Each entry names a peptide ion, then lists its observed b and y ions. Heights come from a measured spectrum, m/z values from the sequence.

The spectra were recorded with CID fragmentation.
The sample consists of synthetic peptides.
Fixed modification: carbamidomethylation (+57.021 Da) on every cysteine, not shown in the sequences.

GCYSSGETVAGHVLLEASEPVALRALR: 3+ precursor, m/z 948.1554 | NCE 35
mz=350.2348 | height=1 | annotation=y6++
mz=359.2401 | height=2 | annotation=y3
mz=381.1227 | height=4 | annotation=b3
mz=448.2954 | height=8 | annotation=y8++
mz=468.1548 | height=2 | annotation=b4
mz=555.1868 | height=2 | annotation=b5
mz=556.3328 | height=1 | annotation=y10++
mz=591.8513 | height=4 | annotation=y11++
mz=603.7458 | height=2 | annotation=b12++
mz=628.4253 | height=2 | annotation=y5
mz=653.2800 | height=1 | annotation=b13++
mz=656.3726 | height=5 | annotation=y12++
mz=699.4624 | height=2 | annotation=y6
mz=712.9146 | height=8 | annotation=y13++
mz=741.2509 | height=5 | annotation=b7
mz=769.4567 | height=12 | annotation=y14++
mz=798.5308 | height=5 | annotation=y7
mz=818.9908 | height=9 | annotation=y15++
mz=830.8854 | height=2 | annotation=b16++
mz=842.2985 | height=6 | annotation=b8
mz=866.4040 | height=5 | annotation=b17++
mz=887.5203 | height=17 | annotation=y16++
mz=895.5836 | height=12 | annotation=y8
mz=909.9200 | height=13 | annotation=b18++
mz=916.0311 | height=77 | annotation=y17++
mz=951.5496 | height=5 | annotation=y18++
mz=974.4413 | height=1 | annotation=b19++
mz=1001.0838 | height=42 | annotation=y19++
mz=1012.4041 | height=5 | annotation=b10
mz=1022.9677 | height=2 | annotation=b20++
mz=1024.6262 | height=4 | annotation=y9
mz=1051.6077 | height=81 | annotation=y20++
mz=1069.4255 | height=3 | annotation=b11
mz=1072.5018 | height=3 | annotation=b21++
mz=1108.0204 | height=5 | annotation=b22++
mz=1111.6582 | height=3 | annotation=y10
mz=1116.1289 | height=12 | annotation=y21++
mz=1144.6396 | height=100 | annotation=y22++
mz=1164.5625 | height=3 | annotation=b23++
mz=1182.6953 | height=4 | annotation=y11
mz=1188.1558 | height=74 | annotation=y23++
mz=1206.4844 | height=4 | annotation=b12
mz=1231.6718 | height=78 | annotation=y24++
mz=1242.6130 | height=5 | annotation=b24++
mz=1278.1316 | height=2 | annotation=b25++
mz=1305.5529 | height=5 | annotation=b13
mz=1311.7379 | height=3 | annotation=y12
mz=1313.2034 | height=50 | annotation=y25++
mz=1334.6736 | height=7 | annotation=b26++
mz=1393.2188 | height=1 | annotation=y26++
mz=1418.6368 | height=2 | annotation=b14
mz=1424.8220 | height=2 | annotation=y13
mz=1531.7209 | height=2 | annotation=b15
mz=1660.7635 | height=2 | annotation=b16
mz=1947.8752 | height=2 | annotation=b19

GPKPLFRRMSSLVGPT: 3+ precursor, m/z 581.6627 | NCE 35
mz=217.1183 | height=4 | annotation=y2
mz=274.1397 | height=2 | annotation=y3
mz=542.3159 | height=10 | annotation=b9++
mz=573.3243 | height=6 | annotation=y6
mz=685.8899 | height=10 | annotation=b12++
mz=730.9058 | height=25 | annotation=y13++
mz=735.4241 | height=32 | annotation=b13++
mz=763.9349 | height=100 | annotation=b14++
mz=794.9532 | height=5 | annotation=y14++
mz=812.4612 | height=4 | annotation=b15++

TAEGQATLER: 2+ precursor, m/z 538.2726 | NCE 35
mz=173.0921 | height=30 | annotation=b2
mz=175.1190 | height=14 | annotation=y1
mz=302.1347 | height=20 | annotation=b3
mz=304.1616 | height=32 | annotation=y2
mz=359.1561 | height=11 | annotation=b4
mz=417.2456 | height=37 | annotation=y3
mz=452.2302 | height=85 | annotation=y8++
mz=487.2147 | height=36 | annotation=b5
mz=487.7487 | height=11 | annotation=y9++
mz=518.2933 | height=68 | annotation=y4
mz=558.2518 | height=19 | annotation=b6
mz=589.3304 | height=83 | annotation=y5
mz=659.2995 | height=11 | annotation=b7
mz=717.3890 | height=23 | annotation=y6
mz=772.3835 | height=6 | annotation=b8
mz=774.4105 | height=95 | annotation=y7
mz=901.4261 | height=6 | annotation=b9
mz=903.4531 | height=100 | annotation=y8

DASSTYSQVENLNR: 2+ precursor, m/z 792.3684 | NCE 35
mz=274.1034 | height=3 | annotation=b3
mz=289.1619 | height=21 | annotation=y2
mz=402.2459 | height=16 | annotation=y3
mz=462.1831 | height=5 | annotation=b5
mz=516.2889 | height=65 | annotation=y4
mz=561.7805 | height=2 | annotation=y9++
mz=612.3044 | height=2 | annotation=y10++
mz=625.2464 | height=16 | annotation=b6
mz=645.3315 | height=86 | annotation=y5
mz=655.8204 | height=11 | annotation=y11++
mz=699.3364 | height=28 | annotation=y12++
mz=712.2784 | height=7 | annotation=b7
mz=734.8550 | height=2 | annotation=y13++
mz=744.3999 | height=56 | annotation=y6
mz=840.3370 | height=14 | annotation=b8
mz=872.4584 | height=29 | annotation=y7
mz=939.4054 | height=39 | annotation=b9
mz=959.4905 | height=100 | annotation=y8
mz=1068.4480 | height=27 | annotation=b10
mz=1122.5538 | height=45 | annotation=y9
mz=1182.4910 | height=9 | annotation=b11
mz=1223.6014 | height=15 | annotation=y10
mz=1295.5750 | height=25 | annotation=b12
mz=1310.6335 | height=6 | annotation=y11
mz=1409.6179 | height=8 | annotation=b13

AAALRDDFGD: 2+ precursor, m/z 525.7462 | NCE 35
mz=191.0663 | height=31 | annotation=y2
mz=214.1186 | height=15 | annotation=b3
mz=299.6690 | height=9 | annotation=b6++
mz=327.2027 | height=7 | annotation=b4
mz=338.1347 | height=21 | annotation=y3
mz=357.1825 | height=2 | annotation=b7++
mz=419.1905 | height=2 | annotation=y7++
mz=430.7167 | height=8 | annotation=b8++
mz=453.1616 | height=8 | annotation=y4
mz=454.7090 | height=56 | annotation=y8++
mz=459.2274 | height=64 | annotation=b9++
mz=483.3038 | height=25 | annotation=b5
mz=490.2276 | height=10 | annotation=y9++
mz=568.1885 | height=10 | annotation=y5
mz=598.3307 | height=9 | annotation=b6
mz=713.3577 | height=36 | annotation=b7
mz=724.2897 | height=47 | annotation=y6
mz=837.3737 | height=36 | annotation=y7
mz=860.4261 | height=100 | annotation=b8
mz=908.4108 | height=63 | annotation=y8
mz=917.4476 | height=30 | annotation=b9
mz=979.4479 | height=2 | annotation=y9

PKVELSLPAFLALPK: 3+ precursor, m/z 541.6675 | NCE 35
mz=226.1550 | height=2 | annotation=b2
mz=227.6366 | height=2 | annotation=b4++
mz=244.1656 | height=7 | annotation=y2
mz=271.1891 | height=1 | annotation=y5++
mz=284.1787 | height=1 | annotation=b5++
mz=357.2496 | height=6 | annotation=y3
mz=384.2367 | height=14 | annotation=b7++
mz=428.2867 | height=100 | annotation=y4
mz=432.7631 | height=2 | annotation=b8++
mz=454.2660 | height=4 | annotation=b4
mz=468.2816 | height=9 | annotation=b9++
mz=485.3102 | height=8 | annotation=y9++
mz=528.8262 | height=2 | annotation=y10++
mz=567.3501 | height=3 | annotation=b5
mz=585.3683 | height=2 | annotation=y11++
mz=598.3579 | height=2 | annotation=b11++
mz=633.8765 | height=7 | annotation=b12++
mz=654.3821 | height=10 | annotation=b6
mz=688.4392 | height=12 | annotation=y6
mz=690.4185 | height=7 | annotation=b13++
mz=699.4238 | height=4 | annotation=y13++
mz=738.9449 | height=2 | annotation=b14++
mz=759.4763 | height=6 | annotation=y7
mz=767.4662 | height=43 | annotation=b7
mz=856.5291 | height=24 | annotation=y8
mz=935.5560 | height=2 | annotation=b9

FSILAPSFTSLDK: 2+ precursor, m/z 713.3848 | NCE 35
mz=348.1918 | height=4 | annotation=b3
mz=461.2758 | height=8 | annotation=b4
mz=462.2558 | height=2 | annotation=y4
mz=532.3130 | height=14 | annotation=b5
mz=563.3035 | height=3 | annotation=y5
mz=596.3346 | height=8 | annotation=y11++
mz=629.3657 | height=1 | annotation=b6
mz=797.4039 | height=2 | annotation=y7
mz=863.4662 | height=2 | annotation=b8
mz=894.4567 | height=100 | annotation=y8
mz=964.5139 | height=1 | annotation=b9
mz=965.4938 | height=41 | annotation=y9
mz=1078.5779 | height=17 | annotation=y10
mz=1164.6299 | height=1 | annotation=b11
mz=1191.6620 | height=2 | annotation=y11
mz=1279.6569 | height=1 | annotation=b12

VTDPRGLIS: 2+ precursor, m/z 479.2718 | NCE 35
mz=201.1234 | height=18 | annotation=b2
mz=219.1339 | height=7 | annotation=y2
mz=273.1739 | height=2 | annotation=y5++
mz=313.6665 | height=2 | annotation=b6++
mz=316.1503 | height=11 | annotation=b3
mz=321.7003 | height=1 | annotation=y6++
mz=370.2085 | height=6 | annotation=b7++
mz=379.2138 | height=5 | annotation=y7++
mz=389.2395 | height=2 | annotation=y4
mz=413.2031 | height=54 | annotation=b4
mz=426.7505 | height=100 | annotation=b8++
mz=429.7376 | height=16 | annotation=y8++
mz=545.3406 | height=3 | annotation=y5
mz=569.3042 | height=3 | annotation=b5
mz=642.3933 | height=48 | annotation=y6
mz=739.4097 | height=18 | annotation=b7
mz=757.4203 | height=59 | annotation=y7
mz=852.4938 | height=19 | annotation=b8
mz=858.4680 | height=8 | annotation=y8

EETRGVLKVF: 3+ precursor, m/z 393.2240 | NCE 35
mz=166.0863 | height=3 | annotation=y1
mz=253.6705 | height=10 | annotation=y4++
mz=265.1547 | height=2 | annotation=y2
mz=303.2047 | height=2 | annotation=y5++
mz=331.7154 | height=2 | annotation=y6++
mz=409.7660 | height=10 | annotation=y7++
mz=460.2898 | height=3 | annotation=y8++
mz=506.3337 | height=100 | annotation=y4
mz=506.7929 | height=29 | annotation=b9++
mz=605.4021 | height=2 | annotation=y5
mz=662.4236 | height=2 | annotation=y6

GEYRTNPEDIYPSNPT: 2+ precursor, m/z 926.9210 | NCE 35
mz=331.1612 | height=2 | annotation=y3
mz=506.2358 | height=2 | annotation=b4
mz=515.2460 | height=46 | annotation=y5
mz=607.2834 | height=2 | annotation=b5
mz=669.8017 | height=4 | annotation=b11++
mz=678.3093 | height=49 | annotation=y6
mz=718.3281 | height=4 | annotation=b12++
mz=721.3264 | height=12 | annotation=b6
mz=752.3574 | height=2 | annotation=y13++
mz=761.8441 | height=5 | annotation=b13++
mz=791.3934 | height=9 | annotation=y7
mz=818.3792 | height=26 | annotation=b7
mz=833.8890 | height=3 | annotation=y14++
mz=867.3919 | height=21 | annotation=b15++
mz=898.4103 | height=14 | annotation=y15++
mz=906.4203 | height=3 | annotation=y8
mz=947.4218 | height=4 | annotation=b8
mz=1035.4629 | height=1 | annotation=y9
mz=1062.4487 | height=14 | annotation=b9
mz=1132.5157 | height=10 | annotation=y10
mz=1175.5327 | height=60 | annotation=b10
mz=1246.5586 | height=3 | annotation=y11
mz=1338.5961 | height=100 | annotation=b11
mz=1347.6063 | height=2 | annotation=y12
mz=1435.6488 | height=2 | annotation=b12
mz=1522.6809 | height=6 | annotation=b13
mz=1636.7238 | height=24 | annotation=b14

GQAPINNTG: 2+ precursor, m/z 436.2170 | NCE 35
mz=177.0870 | height=8 | annotation=y2
mz=186.0873 | height=24 | annotation=b2
mz=257.1244 | height=73 | annotation=b3
mz=291.1299 | height=22 | annotation=y3
mz=354.1772 | height=14 | annotation=b4
mz=405.1729 | height=80 | annotation=y4
mz=467.2613 | height=61 | annotation=b5
mz=518.2569 | height=14 | annotation=y5
mz=581.3042 | height=39 | annotation=b6
mz=615.3097 | height=100 | annotation=y6
mz=686.3468 | height=10 | annotation=y7
mz=695.3471 | height=6 | annotation=b7
mz=796.3948 | height=4 | annotation=b8

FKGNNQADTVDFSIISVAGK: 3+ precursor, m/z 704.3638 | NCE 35
mz=204.1343 | height=4 | annotation=y2
mz=231.1396 | height=1 | annotation=y5++
mz=275.1714 | height=9 | annotation=y3
mz=276.1707 | height=8 | annotation=b2
mz=344.2236 | height=3 | annotation=y7++
mz=345.1719 | height=1 | annotation=b6++
mz=374.2398 | height=19 | annotation=y4
mz=380.6905 | height=4 | annotation=b7++
mz=387.7396 | height=3 | annotation=y8++
mz=438.2039 | height=8 | annotation=b8++
mz=447.2350 | height=1 | annotation=b4
mz=461.2718 | height=52 | annotation=y5
mz=488.7278 | height=8 | annotation=b9++
mz=518.7873 | height=2 | annotation=y10++
mz=538.2620 | height=21 | annotation=b10++
mz=561.2780 | height=5 | annotation=b5
mz=568.3215 | height=3 | annotation=y11++
mz=574.3559 | height=100 | annotation=y6
mz=595.7755 | height=51 | annotation=b11++
mz=618.8453 | height=10 | annotation=y12++
mz=669.3097 | height=27 | annotation=b12++
mz=676.3588 | height=14 | annotation=y13++
mz=687.4399 | height=53 | annotation=y7
mz=689.3365 | height=32 | annotation=b6
mz=712.8257 | height=2 | annotation=b13++
mz=760.3737 | height=20 | annotation=b7
mz=769.3677 | height=24 | annotation=b14++
mz=774.4720 | height=48 | annotation=y8
mz=825.9097 | height=26 | annotation=b15++
mz=832.9282 | height=8 | annotation=y16++
mz=869.4258 | height=25 | annotation=b16++
mz=875.4006 | height=12 | annotation=b8
mz=889.9496 | height=3 | annotation=y17++
mz=918.4603 | height=6 | annotation=y18++
mz=918.9600 | height=19 | annotation=b17++
mz=921.5404 | height=29 | annotation=y9
mz=954.4785 | height=18 | annotation=b18++
mz=976.4483 | height=10 | annotation=b9
mz=982.5078 | height=6 | annotation=y19++
mz=1036.5674 | height=67 | annotation=y10
mz=1075.5167 | height=12 | annotation=b10
mz=1135.6357 | height=4 | annotation=y11
mz=1190.5437 | height=5 | annotation=b11
mz=1236.6835 | height=2 | annotation=y12
mz=1337.6121 | height=2 | annotation=b12
mz=1351.7103 | height=2 | annotation=y13

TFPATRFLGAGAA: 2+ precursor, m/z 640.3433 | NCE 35
mz=218.1135 | height=3 | annotation=y3
mz=249.1234 | height=2 | annotation=b2
mz=289.1506 | height=2 | annotation=y4
mz=346.1761 | height=10 | annotation=b3
mz=459.2562 | height=4 | annotation=y6
mz=496.2716 | height=2 | annotation=b9++
mz=516.2853 | height=11 | annotation=y11++
mz=518.2609 | height=2 | annotation=b5
mz=531.7902 | height=6 | annotation=b10++
mz=560.3009 | height=41 | annotation=b11++
mz=589.8195 | height=2 | annotation=y12++
mz=595.8195 | height=100 | annotation=b12++
mz=606.3246 | height=4 | annotation=y7
mz=674.3621 | height=5 | annotation=b6
mz=762.4257 | height=3 | annotation=y8
mz=821.4304 | height=5 | annotation=b7
mz=863.4734 | height=3 | annotation=y9
mz=934.5145 | height=33 | annotation=b8
mz=991.5359 | height=8 | annotation=b9
mz=1031.5632 | height=2 | annotation=y11
mz=1062.5731 | height=23 | annotation=b10
mz=1119.5946 | height=5 | annotation=b11

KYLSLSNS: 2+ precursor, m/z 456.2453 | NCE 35
mz=220.0928 | height=19 | annotation=y2
mz=292.1656 | height=11 | annotation=b2
mz=307.1248 | height=56 | annotation=y3
mz=403.7240 | height=15 | annotation=b7++
mz=405.2496 | height=81 | annotation=b3
mz=420.2089 | height=19 | annotation=y4
mz=492.2816 | height=19 | annotation=b4
mz=507.2409 | height=67 | annotation=y5
mz=605.3657 | height=100 | annotation=b5
mz=620.3250 | height=11 | annotation=y6
mz=692.3978 | height=41 | annotation=b6
mz=806.4407 | height=48 | annotation=b7